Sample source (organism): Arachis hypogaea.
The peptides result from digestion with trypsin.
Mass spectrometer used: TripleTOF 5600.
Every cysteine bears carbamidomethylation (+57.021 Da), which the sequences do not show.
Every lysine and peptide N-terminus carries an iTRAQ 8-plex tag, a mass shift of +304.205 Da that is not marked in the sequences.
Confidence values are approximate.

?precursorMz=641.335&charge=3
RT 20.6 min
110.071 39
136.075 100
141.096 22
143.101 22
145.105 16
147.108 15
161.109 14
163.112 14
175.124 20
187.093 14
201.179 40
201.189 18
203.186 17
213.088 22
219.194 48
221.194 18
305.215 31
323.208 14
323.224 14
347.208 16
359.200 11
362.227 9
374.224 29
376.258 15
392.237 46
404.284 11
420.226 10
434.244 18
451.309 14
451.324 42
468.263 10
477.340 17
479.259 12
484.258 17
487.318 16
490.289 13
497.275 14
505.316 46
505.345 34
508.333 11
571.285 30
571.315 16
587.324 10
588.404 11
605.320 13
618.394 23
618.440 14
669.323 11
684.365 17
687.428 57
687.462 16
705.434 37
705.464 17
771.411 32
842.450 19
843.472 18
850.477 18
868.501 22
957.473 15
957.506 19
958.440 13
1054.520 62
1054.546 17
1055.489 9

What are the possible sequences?
SLLSYPDASLSHATR
Conf.: 99%

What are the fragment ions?
ion	m/z
imm H	110.071
imm Y	136.075
y3	347.208
b1	392.237
a2	477.340
y4	484.258
b2-18	487.318
b2	505.316
y5	571.285
y6	684.365
b4-18	687.428
b4	705.434
y7	771.411
y8	842.450
b5-18	850.477
b5	868.501
y9	957.473
y10	1054.520

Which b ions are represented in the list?
b1, b2, b4 and b5.

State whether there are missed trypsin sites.
None.

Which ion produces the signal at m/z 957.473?
That peak, m/z 957.473, is y9: the last 9 residues (DASLSHATR), charge 1+.